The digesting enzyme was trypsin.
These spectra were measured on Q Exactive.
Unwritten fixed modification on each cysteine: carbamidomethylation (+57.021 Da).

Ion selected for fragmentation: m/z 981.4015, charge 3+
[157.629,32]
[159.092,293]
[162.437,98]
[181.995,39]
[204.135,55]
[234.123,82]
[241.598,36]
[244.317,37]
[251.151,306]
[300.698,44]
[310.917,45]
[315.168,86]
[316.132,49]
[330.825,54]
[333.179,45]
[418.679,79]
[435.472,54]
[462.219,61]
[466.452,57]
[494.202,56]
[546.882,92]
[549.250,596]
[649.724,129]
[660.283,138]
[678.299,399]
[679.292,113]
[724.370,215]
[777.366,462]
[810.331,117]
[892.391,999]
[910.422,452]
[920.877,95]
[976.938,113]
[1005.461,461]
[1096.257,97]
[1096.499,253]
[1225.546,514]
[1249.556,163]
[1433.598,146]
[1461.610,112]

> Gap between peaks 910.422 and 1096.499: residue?
The residue mass of tryptophan (W) is 186.079, which matches the gap of 186.077.

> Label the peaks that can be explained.
204.135 y2
333.179 y3
462.219 y4
549.250 y5
678.299 y6
777.366 y7
892.391 y8
1005.461 y9
1249.556 y11
251.151 b2
724.370 b6
910.422 b8
1096.499 b9
1225.546 b10
315.168 y3-H2O
660.283 y6-H2O
1433.598 y13-H3PO4
810.331 y14-H3PO4++
976.938 b16-H3PO4++
316.132 int EW
159.092 imm(W)

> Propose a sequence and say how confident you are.
LHKTEDGEWEWS(ph)DDELDVESEEGK
Probability correct: 99%

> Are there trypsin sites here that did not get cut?
1 found, after K3.

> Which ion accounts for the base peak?
The peak at m/z 892.391 is y8: the last 8 residues (DVESEEGK), charge 1+.

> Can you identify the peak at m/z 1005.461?
The m/z 1005.461 peak is y9, meaning the last 9 residues (LDVESEEGK), charge 1+.